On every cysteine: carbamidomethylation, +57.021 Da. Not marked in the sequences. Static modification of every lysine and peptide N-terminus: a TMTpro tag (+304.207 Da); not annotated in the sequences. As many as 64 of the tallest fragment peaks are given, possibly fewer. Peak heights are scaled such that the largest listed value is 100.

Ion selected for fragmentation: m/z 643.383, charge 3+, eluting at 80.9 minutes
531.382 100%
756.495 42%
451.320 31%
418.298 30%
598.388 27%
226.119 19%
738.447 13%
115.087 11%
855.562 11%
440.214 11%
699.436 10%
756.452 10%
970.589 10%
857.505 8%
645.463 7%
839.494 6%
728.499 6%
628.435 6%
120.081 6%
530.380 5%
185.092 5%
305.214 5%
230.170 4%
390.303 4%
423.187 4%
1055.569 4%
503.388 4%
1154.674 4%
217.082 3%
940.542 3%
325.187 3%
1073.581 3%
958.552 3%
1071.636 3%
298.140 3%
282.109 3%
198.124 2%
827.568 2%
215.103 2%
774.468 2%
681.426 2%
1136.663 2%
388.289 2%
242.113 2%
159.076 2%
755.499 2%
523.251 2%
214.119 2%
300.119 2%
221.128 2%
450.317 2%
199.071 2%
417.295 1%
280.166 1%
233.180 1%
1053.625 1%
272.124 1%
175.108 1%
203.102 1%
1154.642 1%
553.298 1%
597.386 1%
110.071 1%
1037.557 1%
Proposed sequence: LLPQVDTTGTFK (near certain, 99%)
Mods: only the fixed ones
Elemental formula: C76[13C]14H148N16[15N]4O25
Share of listed intensity explained: 86%
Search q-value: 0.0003
Protein's organism: Rattus norvegicus
Order not shown by the fragments: none
Peak annotations: 120.081 -> immonium F, 159.076 -> TG internal, 175.108 -> TT-CO internal, 185.092 -> TT-H2O internal, 198.124 -> PQ-CO internal, 199.071 -> DT-H2O internal, 203.102 -> TT internal, 215.103 -> VD internal, 217.082 -> DT internal, 226.119 -> PQ internal, 305.214 -> intact tag, 325.187 -> PQV internal, 390.303 -> a1, 418.298 -> b1, 440.214 -> PQVD internal, 451.320 -> y1, 503.388 -> a2, 531.382 -> b2, 598.388 -> y2, 628.435 -> b3, 681.426 -> y3-H2O, 699.436 -> y3, 728.499 -> a4, 738.447 -> y4-H2O, 756.452 -> y4, 756.495 -> b4, 827.568 -> a5, 839.494 -> y5-H2O, 855.562 -> b5, 857.505 -> y5, 940.542 -> y6-H2O, 958.552 -> y6, 970.589 -> b6, 1053.625 -> b7-H2O, 1055.569 -> y7-H2O, 1071.636 -> b7, 1073.581 -> y7, 1154.642 -> y8-H2O, 1154.674 -> b8-H2O

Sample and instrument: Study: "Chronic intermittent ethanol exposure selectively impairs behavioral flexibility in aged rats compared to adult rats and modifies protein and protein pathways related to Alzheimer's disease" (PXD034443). Biological source: Rattus norvegicus. Recorded for this sample: material: hippocampus; time: young adult (8 weeks old at start); tmt mix: ethanol gavage and water gavage rats; fraction: 15. The proteins had been digested by trypsin. Data acquired on Q Exactive HF.